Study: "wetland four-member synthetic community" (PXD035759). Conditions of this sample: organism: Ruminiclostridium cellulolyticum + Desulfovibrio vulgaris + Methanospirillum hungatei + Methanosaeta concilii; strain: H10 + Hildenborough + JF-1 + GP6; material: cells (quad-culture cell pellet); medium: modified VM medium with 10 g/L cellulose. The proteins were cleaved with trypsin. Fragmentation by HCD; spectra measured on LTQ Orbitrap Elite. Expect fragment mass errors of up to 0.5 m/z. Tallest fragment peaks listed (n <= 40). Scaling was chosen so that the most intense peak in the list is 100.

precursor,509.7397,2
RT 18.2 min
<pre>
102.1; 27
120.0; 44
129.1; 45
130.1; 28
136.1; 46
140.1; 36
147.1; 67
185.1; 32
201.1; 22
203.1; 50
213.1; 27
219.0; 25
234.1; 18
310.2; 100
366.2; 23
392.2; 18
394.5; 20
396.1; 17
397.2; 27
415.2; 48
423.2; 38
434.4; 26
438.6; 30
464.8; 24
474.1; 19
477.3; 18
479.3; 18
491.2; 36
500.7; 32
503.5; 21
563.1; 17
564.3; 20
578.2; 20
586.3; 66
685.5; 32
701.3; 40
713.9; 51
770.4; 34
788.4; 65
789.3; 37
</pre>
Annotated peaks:
102.1  a1
129.1  y1-H2O
136.1  Imm-Y
147.1  y1
203.1  a2
213.1  b2-H2O
310.2  y2
423.2  y3
500.7  precursor-H2O^2
578.2  b5-H2O
586.3  y4
701.3  y5
788.4  y6
789.3  y6 iso1
Best hit: ETSDYLYK [0.99]
Mods: none
Theoretical neutral mass: 1017.4655 Da
Mass error: -0.6 ppm
Cleavages seen: 6 of 7
Protein's organism: Ruminiclostridium cellulolyticum
Observed mass: 1017.465 Da